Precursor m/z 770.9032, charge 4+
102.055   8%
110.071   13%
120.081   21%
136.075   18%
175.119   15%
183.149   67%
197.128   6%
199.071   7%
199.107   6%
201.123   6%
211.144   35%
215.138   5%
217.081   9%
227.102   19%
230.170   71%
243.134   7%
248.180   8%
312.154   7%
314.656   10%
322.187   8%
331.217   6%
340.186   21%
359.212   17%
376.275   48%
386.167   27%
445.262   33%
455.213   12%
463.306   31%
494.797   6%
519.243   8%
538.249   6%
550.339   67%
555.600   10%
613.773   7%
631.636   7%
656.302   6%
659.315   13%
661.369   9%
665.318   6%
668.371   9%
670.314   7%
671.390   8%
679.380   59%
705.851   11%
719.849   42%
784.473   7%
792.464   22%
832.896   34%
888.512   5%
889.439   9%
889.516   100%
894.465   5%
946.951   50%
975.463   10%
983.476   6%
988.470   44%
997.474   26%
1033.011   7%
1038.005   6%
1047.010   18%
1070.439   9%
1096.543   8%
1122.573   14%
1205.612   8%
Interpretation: (tmt)-EC(cam)HDPSDRLVPELDTVVPLESSK(tmt)
How sure: confident, 99%
PTMs: a TMT 6/10/11-plex tag on the N-terminus, carbamidomethylation on C2 and a TMT 6/10/11-plex tag on K23 | Calculated mass: 3079.5902 Da | Error: -2.1 ppm | Matched intensity: 85% | Bond coverage: 19 of 22 | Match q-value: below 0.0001 | From protein: Propionyl-CoA carboxylase beta chain, mitochondrial (Pccb, Q99MN9) | Location: 292-314 | Species: Mus musculus | Measured neutral mass: 3079.584 Da | Stretches of unproven order: P5-D7, P11-E12
Interpreted peaks: [(102.055, "Imm-E"), (110.071, "Imm-H"), (183.149, "int. PL-CO"), (197.128, "int. VP"), (199.071, "int. DT-H2O"), (199.107, "int. PE-CO"), (201.123, "int. TV"), (211.144, "int. PL"), (215.138, "int. EL-CO"), (217.081, "int. DT"), (227.102, "int. PE"), (230.170, "intact tag"), (243.134, "int. EL"), (331.217, "a1"), (340.186, "int. PEL"), (359.212, "b1"), (376.275, "y1"), (386.167, "b4^2+"), (445.262, "y6^2+"), (455.213, "int. PELD"), (463.306, "y2"), (494.797, "y7^2+"), (519.243, "b2"), (550.339, "y3"), (555.600, "b12^3+"), (613.773, "b8^2+"), (631.636, "b14^3+"), (656.302, "b3"), (661.369, "y4-H2O"), (665.318, "b15^3+"), (668.371, "int. PSDRLV"), (670.314, "b9^2+"), (679.380, "y4"), (719.849, "b10^2+"), (792.464, "y5"), (832.896, "b12^2+"), (889.439, "b13^2+"), (889.516, "y6"), (946.951, "b14^2+"), (988.470, "b15-H2O^2+"), (997.474, "b15^2+"), (1038.005, "b16-H2O^2+"), (1047.010, "b16^2+"), (1070.439, "b7"), (1096.543, "b17^2+")]

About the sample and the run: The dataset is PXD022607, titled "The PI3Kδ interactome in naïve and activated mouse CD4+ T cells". Sample origin: Mus musculus. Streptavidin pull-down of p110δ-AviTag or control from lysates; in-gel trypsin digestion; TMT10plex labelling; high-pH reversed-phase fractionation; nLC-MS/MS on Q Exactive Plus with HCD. The sample: material: CD4+ T cell blasts; extract: streptavidin affinity purification; mixed: p110δ-AviTag vs control pull-down, unstimulated vs TCR-stimulated. Digestion: trypsin. The measurements used Q Exactive Plus as the mass spectrometer and HCD for fragmentation.